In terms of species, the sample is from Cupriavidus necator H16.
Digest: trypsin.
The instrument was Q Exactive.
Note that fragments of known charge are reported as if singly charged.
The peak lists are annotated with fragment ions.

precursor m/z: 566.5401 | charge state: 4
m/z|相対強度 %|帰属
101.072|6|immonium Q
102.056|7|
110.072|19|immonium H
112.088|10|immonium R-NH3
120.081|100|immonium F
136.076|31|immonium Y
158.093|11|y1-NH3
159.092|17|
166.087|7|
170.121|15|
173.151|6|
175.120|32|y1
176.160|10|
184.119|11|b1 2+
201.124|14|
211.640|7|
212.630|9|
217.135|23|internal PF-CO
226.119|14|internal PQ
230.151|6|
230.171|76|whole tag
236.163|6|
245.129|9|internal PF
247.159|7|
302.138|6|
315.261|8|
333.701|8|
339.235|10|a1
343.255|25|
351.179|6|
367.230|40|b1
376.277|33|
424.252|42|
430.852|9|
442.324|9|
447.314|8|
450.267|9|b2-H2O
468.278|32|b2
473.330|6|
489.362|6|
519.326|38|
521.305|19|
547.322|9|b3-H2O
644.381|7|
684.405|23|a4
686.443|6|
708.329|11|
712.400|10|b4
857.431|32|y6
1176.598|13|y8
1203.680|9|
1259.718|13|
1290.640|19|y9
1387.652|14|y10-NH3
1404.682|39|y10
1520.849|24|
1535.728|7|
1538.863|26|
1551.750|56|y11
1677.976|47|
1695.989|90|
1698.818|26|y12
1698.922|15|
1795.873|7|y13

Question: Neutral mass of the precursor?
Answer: Subtract 1.00728 from the m/z and multiply the result by 4: 2262.131 Da.

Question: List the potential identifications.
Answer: [TMT6plex]-HTPFFNNYRPQFYFR - 99%

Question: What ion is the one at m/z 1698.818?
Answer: The ion y12 accounts for m/z 1698.818: the last 12 residues (FFNNYRPQFYFR), charge 1+.

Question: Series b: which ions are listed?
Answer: b1, b2 and b4.